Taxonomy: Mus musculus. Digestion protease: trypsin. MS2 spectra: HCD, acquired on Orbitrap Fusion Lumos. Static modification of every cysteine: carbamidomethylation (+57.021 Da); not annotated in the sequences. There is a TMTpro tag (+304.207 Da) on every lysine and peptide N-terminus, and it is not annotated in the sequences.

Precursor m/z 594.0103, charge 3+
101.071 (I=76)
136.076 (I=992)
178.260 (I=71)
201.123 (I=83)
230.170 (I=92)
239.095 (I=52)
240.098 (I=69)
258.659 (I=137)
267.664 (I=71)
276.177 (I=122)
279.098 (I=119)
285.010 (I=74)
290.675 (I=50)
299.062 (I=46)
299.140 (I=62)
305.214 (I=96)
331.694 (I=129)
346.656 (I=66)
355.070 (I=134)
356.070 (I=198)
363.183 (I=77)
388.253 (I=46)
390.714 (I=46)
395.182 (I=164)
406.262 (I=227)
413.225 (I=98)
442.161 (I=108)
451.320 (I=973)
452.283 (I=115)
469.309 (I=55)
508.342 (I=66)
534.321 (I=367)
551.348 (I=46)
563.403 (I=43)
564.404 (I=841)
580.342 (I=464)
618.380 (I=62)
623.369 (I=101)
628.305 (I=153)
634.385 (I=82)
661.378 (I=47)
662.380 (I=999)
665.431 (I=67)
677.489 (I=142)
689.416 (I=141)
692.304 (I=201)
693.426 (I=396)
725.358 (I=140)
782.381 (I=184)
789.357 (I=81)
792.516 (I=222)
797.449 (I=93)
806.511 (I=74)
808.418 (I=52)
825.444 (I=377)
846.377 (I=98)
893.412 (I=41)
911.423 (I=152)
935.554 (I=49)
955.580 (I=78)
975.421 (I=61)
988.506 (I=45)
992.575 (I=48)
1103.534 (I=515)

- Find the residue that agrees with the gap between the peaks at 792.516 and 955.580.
  The observed gap, 163.064, agrees with the residue mass of tyrosine (Y), 163.063.

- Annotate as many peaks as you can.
  Imm-Q 101.07
Imm-Y 136.08
YD internal 279.10
cleaved tag 305.21
y4-NH3++ 388.25
b1 406.26
YYD internal 442.16
y1 451.32
b2 534.32
y2 564.40
a3 634.39
b3 662.38
y3 677.49
y4 792.52
a4 797.45
b4-NH3 808.42
b4 825.44
y5 955.58
b5 988.51
b6 1103.53

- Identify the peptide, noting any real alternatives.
  TQQYYDILK [99%]

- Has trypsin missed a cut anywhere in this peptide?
  No site was missed.

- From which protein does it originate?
  Medium-chain acyl-CoA ligase ACSF2, mitochondrial (Acsf2, Q8VCW8), residues 183 to 191.